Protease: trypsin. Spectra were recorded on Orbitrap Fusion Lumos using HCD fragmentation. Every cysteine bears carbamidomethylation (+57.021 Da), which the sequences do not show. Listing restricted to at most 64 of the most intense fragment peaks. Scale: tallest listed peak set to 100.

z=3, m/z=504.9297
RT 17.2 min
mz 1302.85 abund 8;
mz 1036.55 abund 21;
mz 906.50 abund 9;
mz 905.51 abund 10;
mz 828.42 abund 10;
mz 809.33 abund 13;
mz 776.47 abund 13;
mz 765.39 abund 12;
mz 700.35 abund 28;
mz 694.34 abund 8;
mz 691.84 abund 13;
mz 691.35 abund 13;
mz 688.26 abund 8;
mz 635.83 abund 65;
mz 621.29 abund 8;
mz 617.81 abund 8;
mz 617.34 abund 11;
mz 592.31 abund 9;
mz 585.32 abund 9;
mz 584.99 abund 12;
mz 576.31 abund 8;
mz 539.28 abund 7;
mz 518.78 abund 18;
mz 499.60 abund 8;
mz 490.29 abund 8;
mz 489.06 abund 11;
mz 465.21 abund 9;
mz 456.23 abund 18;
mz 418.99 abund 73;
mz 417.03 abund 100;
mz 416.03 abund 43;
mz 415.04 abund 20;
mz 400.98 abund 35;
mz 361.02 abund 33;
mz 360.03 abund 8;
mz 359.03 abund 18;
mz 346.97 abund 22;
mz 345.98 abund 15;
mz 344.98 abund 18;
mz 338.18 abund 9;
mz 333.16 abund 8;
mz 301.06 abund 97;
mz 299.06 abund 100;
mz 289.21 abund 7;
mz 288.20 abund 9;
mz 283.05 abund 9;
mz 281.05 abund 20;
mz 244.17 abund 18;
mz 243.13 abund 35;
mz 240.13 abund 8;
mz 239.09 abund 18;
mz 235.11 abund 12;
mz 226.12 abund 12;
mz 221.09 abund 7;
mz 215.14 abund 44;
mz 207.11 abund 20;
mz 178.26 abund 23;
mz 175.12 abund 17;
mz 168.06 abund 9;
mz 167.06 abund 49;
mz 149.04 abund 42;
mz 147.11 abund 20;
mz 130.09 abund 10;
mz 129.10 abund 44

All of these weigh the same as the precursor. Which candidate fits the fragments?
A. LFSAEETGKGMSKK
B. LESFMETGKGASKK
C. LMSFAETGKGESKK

Choice B (LESFMETGKGASKK). The b and y ions that match come to 2 for A, 10 for B and 2 for C.

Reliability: 99%
Fragment ions: 635.83 -> y12^2, 129.10 -> y1-H2O, 215.14 -> a2, 243.13 -> b2, 700.35 -> y13^2, 1036.55 -> y10, 147.11 -> y1, 518.78 -> y10^2, 691.84 -> y13-NH3^2, 691.35 -> y13-H2O^2, 776.47 -> y8, 905.51 -> y9, 130.09 -> y1-NH3, 592.31 -> y11^2, 490.29 -> y5